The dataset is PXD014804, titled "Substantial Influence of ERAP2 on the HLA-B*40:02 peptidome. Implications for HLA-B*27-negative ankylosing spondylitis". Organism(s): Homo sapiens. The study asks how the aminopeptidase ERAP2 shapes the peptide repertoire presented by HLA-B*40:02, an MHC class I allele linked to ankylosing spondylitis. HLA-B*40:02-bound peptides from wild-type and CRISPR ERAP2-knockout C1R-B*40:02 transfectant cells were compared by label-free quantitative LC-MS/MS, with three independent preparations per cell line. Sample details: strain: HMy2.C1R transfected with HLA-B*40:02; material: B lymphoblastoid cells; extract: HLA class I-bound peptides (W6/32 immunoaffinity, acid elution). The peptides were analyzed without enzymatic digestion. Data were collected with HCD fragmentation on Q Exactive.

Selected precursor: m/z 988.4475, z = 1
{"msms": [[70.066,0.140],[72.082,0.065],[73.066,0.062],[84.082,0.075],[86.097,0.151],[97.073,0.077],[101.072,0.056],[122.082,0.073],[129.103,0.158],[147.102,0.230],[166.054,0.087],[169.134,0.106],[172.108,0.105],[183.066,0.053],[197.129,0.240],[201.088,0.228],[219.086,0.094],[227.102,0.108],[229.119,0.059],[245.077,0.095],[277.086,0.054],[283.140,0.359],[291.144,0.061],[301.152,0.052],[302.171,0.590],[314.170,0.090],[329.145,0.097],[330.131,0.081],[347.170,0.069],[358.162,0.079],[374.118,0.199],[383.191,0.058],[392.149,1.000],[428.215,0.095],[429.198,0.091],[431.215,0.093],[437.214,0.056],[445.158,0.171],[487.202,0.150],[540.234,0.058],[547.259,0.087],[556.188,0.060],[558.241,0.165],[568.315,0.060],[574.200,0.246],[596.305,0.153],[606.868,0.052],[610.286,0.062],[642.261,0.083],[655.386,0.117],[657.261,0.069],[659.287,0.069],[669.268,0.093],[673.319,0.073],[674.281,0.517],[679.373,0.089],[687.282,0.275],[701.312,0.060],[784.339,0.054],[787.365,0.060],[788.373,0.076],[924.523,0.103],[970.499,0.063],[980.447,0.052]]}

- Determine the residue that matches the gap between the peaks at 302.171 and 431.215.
  The match is glutamate (E): gap 129.044, residue mass 129.043.

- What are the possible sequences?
  * AEIDEEPVS (secure, 99%)

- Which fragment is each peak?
  immonium P (70.066) | immonium V (72.082) | immonium L/I (86.097) | b2 (201.088) | y3 (302.171) | b3 (314.170) | int EID (358.162) | int DEE (374.118) | b4 (429.198) | y4 (431.215) | int EIDE (487.202) | b5-H2O (540.234) | b5 (558.241) | a6 (659.287) | b6-H2O (669.268) | b6 (687.282) | b7 (784.339) | y7 (788.373)
Probably mixed in: AELPGQPEM(ox), 1+, precursor 987.45. Ions: y1 (166.054) | y3 (392.149) | b6 (596.305) | y6 (674.281) | y7 (787.365)